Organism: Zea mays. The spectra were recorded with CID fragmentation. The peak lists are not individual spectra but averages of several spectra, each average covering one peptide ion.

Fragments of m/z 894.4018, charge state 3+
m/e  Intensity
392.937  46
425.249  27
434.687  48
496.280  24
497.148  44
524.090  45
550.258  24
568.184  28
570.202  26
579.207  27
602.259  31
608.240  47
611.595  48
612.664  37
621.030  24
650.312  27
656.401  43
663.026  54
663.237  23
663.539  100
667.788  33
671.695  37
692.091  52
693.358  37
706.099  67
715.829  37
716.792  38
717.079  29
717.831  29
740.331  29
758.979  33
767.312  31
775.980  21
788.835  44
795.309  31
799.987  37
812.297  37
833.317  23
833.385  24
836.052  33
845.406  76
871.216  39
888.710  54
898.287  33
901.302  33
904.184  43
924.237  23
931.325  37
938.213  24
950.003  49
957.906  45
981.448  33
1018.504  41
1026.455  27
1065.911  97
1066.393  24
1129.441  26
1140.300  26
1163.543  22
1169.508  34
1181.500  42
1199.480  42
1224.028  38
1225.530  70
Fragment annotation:
y3 +HIR 425.249
y6 +YEQ 845.406
y15^2 957.906
y16^2 +H 1026.455
y20^2 1224.028
b7 767.312
b8^2 +T 434.687
b9 +I 981.448
parent-17^3 888.710
Interpretation: PHNSGHHTIESC(+57.02)YTSQYEQHIR
P(correct): 90%
PTMs: carbamidomethylation on C12; Formula: C113H165N37O38S; Monoisotopic mass: 2680.1837 Da; Bonds covered: 7 of 21; Residues whose order the peaks leave open: P1-H2, N3-H6, E10-Q16, Y17-Q19, H20-R22